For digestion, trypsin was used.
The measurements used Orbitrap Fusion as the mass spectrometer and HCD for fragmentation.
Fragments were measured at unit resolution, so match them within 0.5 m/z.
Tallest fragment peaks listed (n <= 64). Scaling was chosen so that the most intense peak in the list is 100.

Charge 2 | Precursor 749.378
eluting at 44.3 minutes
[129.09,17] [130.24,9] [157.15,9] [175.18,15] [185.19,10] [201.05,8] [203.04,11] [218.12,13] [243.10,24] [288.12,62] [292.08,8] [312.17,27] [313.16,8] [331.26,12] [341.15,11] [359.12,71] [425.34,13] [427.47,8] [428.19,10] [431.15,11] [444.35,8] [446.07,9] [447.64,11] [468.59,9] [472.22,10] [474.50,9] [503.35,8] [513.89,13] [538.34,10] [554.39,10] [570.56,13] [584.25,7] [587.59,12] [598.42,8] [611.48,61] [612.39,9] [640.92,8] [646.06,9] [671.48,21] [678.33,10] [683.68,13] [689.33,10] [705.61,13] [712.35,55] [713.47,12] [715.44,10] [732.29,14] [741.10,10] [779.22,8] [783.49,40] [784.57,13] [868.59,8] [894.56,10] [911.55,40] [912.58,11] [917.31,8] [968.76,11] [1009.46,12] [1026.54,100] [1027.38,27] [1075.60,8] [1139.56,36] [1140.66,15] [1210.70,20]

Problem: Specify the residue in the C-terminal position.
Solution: Arginine (R).

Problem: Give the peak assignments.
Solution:
129.09  a2+
157.15  b2+
175.18  y1+
288.12  b3+
312.17  y2+
331.26  a4+
341.15  b4-H2O+
359.12  b4+
425.34  y3+
444.35  a5+
472.22  b5+
513.89  y9++
554.39  y4+
570.56  y10++
611.48  y5+
612.39  y5+ 13C
671.48  y12++
712.35  y6+
713.47  y6+ 13C
715.44  b7+
783.49  y7+
784.57  y7+ 13C
911.55  y8+
912.58  y8+ 13C
1026.54  y9+
1027.38  y9+ 13C
1139.56  y10+
1140.66  y10+ 13C
1210.70  y11+

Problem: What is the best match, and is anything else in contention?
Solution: GVMAIDQATGEIHR (prob. 99%)

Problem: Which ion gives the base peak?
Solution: m/z 1026.54 = y9+; the last 9 residues (DQATGEIHR), charge 1+.

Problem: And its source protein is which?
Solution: Succinate dehydrogenase flavoprotein subunit (KEC54_20315, A0AAX3WE90), residues 191 to 204.